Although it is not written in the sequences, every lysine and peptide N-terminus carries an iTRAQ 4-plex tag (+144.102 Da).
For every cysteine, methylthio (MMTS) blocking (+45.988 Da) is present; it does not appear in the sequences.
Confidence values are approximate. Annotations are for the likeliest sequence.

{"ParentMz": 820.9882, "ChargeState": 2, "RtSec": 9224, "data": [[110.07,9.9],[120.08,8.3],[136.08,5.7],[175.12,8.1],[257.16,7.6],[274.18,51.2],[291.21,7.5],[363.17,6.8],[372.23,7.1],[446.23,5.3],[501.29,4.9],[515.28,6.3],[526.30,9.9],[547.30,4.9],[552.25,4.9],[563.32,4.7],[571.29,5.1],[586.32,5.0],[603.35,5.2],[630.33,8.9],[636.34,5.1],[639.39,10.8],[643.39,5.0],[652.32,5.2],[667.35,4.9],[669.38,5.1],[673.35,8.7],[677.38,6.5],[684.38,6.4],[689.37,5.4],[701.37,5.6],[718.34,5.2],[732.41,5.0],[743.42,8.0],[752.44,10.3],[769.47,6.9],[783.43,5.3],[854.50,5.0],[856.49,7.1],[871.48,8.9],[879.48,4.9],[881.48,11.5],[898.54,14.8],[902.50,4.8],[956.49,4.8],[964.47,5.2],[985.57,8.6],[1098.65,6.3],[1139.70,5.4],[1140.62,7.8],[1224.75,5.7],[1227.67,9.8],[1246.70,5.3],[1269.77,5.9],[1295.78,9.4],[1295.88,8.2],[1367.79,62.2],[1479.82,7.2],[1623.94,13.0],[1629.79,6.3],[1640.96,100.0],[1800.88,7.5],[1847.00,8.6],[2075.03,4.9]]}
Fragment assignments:
- y1, 175.12
- y2, 274.18
- y7++, 372.23
- y9, 985.57
- y10, 1098.65
- b6, 898.54
- b9, 1139.70
- b11, 1367.79
- y2-NH3, 257.16
- b3-NH3, 526.30
- b4-NH3, 639.39
Possible sequences:
- LRELLELAGLDVR (confident)
Elemental formula: C70[13C]3H129N20[15N]O21 | Precursor error: -7.6 ppm | Backbone bonds with an ion: 6 of 12 | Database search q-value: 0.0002 | Protein match: Glutamate--cysteine ligase (gshA, Q56277) | Position in protein: 122-134 | Precursor neutral mass: 1639.962 Da | Order taken from the database: L1-E3, L5-E6, L7-G9, L10-D11

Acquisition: The sample was prepared from Acidithiobacillus ferrooxidans ATCC 53993. Conditions of this sample: strain: ATCC 53993; material: cells; itraq mix: control (114), adapted to 100 mM CdSO4 (115), 60 min shock in 75 mM CdSO4 (116). The sample was digested using trypsin. Acquired on TripleTOF 5600.